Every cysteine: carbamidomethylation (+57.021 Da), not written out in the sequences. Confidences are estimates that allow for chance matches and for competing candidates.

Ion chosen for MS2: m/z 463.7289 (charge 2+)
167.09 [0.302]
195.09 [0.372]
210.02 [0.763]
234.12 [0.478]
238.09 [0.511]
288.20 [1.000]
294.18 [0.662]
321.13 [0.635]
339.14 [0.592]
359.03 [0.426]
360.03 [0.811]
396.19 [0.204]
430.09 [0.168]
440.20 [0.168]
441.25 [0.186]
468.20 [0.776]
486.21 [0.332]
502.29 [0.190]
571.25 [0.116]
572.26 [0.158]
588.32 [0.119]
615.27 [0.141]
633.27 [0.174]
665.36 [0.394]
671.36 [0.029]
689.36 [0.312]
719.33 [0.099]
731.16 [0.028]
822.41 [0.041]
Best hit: [Carbamyl]-GHTFFFK
Confidence: highly likely
Other possibilities: none close
Cleavages seen: 4 of 6; Protein's organism: Salmo salar
Annotation:
167.09 [0.302] ?
195.09 [0.372] ?
210.02 [0.763] ?
234.12 [0.478] ?
238.09 [0.511] b2
288.20 [1.000] ?
294.18 [0.662] y2
321.13 [0.635] b3-H2O
339.14 [0.592] b3
359.03 [0.426] ?
360.03 [0.811] ?
396.19 [0.204] internal-TFF
430.09 [0.168] ?
440.20 [0.168] ?
441.25 [0.186] y3
468.20 [0.776] b4-H2O
486.21 [0.332] b4
502.29 [0.190] ?
571.25 [0.116] ?
572.26 [0.158] ?
588.32 [0.119] y4
615.27 [0.141] b5-H2O
633.27 [0.174] b5
665.36 [0.394] ?
671.36 [0.029] y5-H2O
689.36 [0.312] y5
719.33 [0.099] ?
731.16 [0.028] ?
822.41 [0.041] ?

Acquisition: The sample comes from Salmo salar. Sample details: material: blood plasma. The peptides result from digestion with trypsin. The instrument used was Q Exactive.